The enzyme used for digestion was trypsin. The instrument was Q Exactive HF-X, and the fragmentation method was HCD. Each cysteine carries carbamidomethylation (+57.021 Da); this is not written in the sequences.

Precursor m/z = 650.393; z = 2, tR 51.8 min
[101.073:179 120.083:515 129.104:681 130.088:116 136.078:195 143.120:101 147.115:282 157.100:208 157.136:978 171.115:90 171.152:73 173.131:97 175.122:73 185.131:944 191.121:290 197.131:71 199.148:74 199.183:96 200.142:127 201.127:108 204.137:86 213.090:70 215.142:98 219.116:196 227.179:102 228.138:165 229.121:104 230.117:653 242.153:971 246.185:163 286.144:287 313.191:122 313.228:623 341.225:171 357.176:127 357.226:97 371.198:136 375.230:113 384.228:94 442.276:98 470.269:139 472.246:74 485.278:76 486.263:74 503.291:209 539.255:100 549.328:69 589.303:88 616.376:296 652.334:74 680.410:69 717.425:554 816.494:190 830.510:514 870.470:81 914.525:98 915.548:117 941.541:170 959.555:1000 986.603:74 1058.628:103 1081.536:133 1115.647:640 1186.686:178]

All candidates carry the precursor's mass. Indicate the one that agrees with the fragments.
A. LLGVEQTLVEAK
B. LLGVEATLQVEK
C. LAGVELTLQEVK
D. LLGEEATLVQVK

LAGVELTLQEVK, candidate C. Looking at matched b and y ions, we get 3 for A, 7 for B, 15 for C and 4 for D.

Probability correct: 90%
Peak assignments: immonium Q = 101.073; y1-H2O = 129.104; y1-NH3 = 130.088; y1 = 147.115; internal GV = 157.100; a2 = 157.136; b2 = 185.131; internal LT-H2O = 197.131; internal VE-CO = 201.127; internal LT = 215.142; internal AGV = 228.138; internal VE = 229.121; b3 = 242.153; y2 = 246.185; internal GVE = 286.144; a4 = 313.228; b4 = 341.225; internal LQE = 371.198; y3 = 375.230; a5 = 442.276; b5 = 470.269; internal TLQE = 472.246; y4-H2O = 485.278; y4-NH3 = 486.263; y4 = 503.291; y5 = 616.376; y6 = 717.425; y7 = 830.510; y8-H2O = 941.541; y8 = 959.555; y9 = 1058.628; y10 = 1115.647; y11 = 1186.686